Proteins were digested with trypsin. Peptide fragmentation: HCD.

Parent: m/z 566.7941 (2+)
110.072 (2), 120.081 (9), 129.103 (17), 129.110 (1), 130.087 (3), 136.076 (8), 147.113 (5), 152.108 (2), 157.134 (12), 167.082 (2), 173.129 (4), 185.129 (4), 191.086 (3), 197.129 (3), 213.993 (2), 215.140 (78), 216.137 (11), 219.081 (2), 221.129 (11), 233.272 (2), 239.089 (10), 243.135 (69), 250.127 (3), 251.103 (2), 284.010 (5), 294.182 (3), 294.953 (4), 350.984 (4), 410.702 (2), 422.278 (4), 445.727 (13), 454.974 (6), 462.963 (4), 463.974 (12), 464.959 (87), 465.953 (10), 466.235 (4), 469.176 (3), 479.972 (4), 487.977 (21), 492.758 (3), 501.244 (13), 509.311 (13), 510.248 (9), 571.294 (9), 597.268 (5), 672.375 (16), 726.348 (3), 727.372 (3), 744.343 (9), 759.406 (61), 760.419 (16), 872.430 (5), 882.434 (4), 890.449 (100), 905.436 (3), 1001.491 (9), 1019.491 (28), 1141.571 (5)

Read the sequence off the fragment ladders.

The neutral mass is 1131.574 Da for the 2+ precursor at m/z 566.7941.

Starting from water plus a proton (19.018), the y series reads from the C-terminus:
y1 147.113: +128.095 = K
y2 294.182: +147.069 = F
y3 422.278: +128.096 = K
y4 509.311: +87.033 = S
y5 672.375: +163.064 = Y
y6 759.406: +87.031 = S
y7 890.449: +131.043 = M
y8 1019.491: +129.042 = E
MH+ - last y ion: 113.09 = L/I

The sequence assigned to this spectrum is LEMSYSKFK, and its computed mass is 1131.563 Da. The ladders do not distinguish L from I.

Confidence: very strong, 99%
Peak annotations: [(147.113, "y1 +K"), (294.182, "y2 +F"), (422.278, "y3 +K"), (509.311, "y4 +S"), (672.375, "y5 +Y"), (759.406, "y6 +S"), (890.449, "y7 +M"), (445.727, "y7^2+"), (1019.491, "y8 +E"), (510.248, "y8^2+"), (243.135, "b2 +LE"), (129.103, "y1-18"), (130.087, "y1-17"), (872.430, "y7-18"), (501.244, "y8-18^2+"), (215.140, "a2"), (191.086, "internal MS-28"), (216.137, "internal SK"), (219.081, "internal MS"), (251.103, "internal SY"), (466.235, "internal SYSK"), (469.176, "internal MSYS"), (120.081, "Imm-F"), (136.076, "Imm-Y")]